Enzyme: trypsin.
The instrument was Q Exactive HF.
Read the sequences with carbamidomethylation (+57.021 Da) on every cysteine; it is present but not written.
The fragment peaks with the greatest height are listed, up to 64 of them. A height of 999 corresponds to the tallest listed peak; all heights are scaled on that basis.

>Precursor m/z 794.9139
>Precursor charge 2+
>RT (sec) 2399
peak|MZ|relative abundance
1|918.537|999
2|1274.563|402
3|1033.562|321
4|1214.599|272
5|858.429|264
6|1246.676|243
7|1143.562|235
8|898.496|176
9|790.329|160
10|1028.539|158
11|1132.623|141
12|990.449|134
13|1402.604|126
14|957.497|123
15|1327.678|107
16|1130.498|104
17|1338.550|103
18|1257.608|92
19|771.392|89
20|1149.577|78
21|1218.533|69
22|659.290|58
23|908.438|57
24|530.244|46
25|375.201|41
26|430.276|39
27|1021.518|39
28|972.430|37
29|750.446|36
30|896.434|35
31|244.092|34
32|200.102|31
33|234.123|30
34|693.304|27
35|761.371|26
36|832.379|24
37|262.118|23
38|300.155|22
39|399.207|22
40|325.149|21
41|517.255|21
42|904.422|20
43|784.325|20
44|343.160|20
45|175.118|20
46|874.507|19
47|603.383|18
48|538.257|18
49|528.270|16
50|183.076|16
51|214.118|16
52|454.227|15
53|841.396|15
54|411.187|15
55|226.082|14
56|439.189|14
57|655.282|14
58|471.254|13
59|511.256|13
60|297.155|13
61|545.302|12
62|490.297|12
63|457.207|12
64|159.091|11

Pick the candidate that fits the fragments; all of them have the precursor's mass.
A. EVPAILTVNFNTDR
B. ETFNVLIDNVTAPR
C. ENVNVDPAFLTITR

Answer: C

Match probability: 0.90
Ion assignments:
175.12	y1 +R
490.30	y4 +TIT
603.38	y5 +L
750.45	y6 +F
918.54	y8 +PA
1033.56	y9 +D
1132.62	y10 +V
1246.68	y11 +N
244.09	b2 +EN
343.16	b3 +V
457.21	b4 +N
226.08	b2-18
325.15	b3-18
439.19	b4-18
538.26	b5-18
Likely interfering peptide: AQADLIDWQGSGM[Oxidation]SIMEMSHR, 3+, precursor 793.69. Ions: b2 200.10, y3 399.21, y5 659.29, y6 790.33, y8 990.45, y12 1338.55